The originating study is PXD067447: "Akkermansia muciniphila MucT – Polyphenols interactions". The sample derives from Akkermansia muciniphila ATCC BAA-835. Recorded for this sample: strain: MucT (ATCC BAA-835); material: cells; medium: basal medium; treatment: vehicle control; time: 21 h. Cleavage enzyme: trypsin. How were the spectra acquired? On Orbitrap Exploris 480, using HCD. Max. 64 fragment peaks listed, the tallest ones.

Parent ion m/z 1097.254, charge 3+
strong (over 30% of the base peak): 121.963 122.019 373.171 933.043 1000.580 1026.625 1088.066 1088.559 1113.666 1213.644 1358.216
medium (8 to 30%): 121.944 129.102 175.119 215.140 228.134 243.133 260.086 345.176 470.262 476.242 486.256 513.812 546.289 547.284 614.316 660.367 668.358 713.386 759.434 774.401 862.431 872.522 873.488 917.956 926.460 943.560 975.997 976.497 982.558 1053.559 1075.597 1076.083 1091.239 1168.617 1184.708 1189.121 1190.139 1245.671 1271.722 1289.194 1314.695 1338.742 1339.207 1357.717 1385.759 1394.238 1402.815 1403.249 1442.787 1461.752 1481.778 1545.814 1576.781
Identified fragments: y(1) (175.119), y(4) (476.242), y(5) (547.284), y(6) (660.367), y(7) (759.434), y(8) (872.522), y(9) (943.560), y(10) (1000.580), y(11) (1113.666), y(12) (1184.708), y(13) (1271.722), y(14) (1385.759), y(15) (1442.787), y(26)^2 (1189.121), y(27)^2 (1245.671), y(28)^2 (1289.194), y(29)^2 (1338.742), b(3) (260.086), b(4) (373.171), b(5) (486.256), b(6) (614.316), b(7) (713.386), y(10)-H2O (982.558), y(30)-NH3^2 (1394.238), a(4) (345.176), prec-H2O^3 (1091.239), int(IGG) (228.134)
Best hit: SDGIIQVSIGGGKFASGSSVGNSALGAIVLAEATR, probability 0.99
Molecular formula: C141H237N41O49
Monoisotopic mass: 3288.7314 Da
Intensity explained: 39%
Source protein: Fructose-bisphosphate aldolase (Amuc_0721, B2UQ23)
Protein's organism: Akkermansia muciniphila
Order taken from the database: S1-G3, G10-V20, E32-T34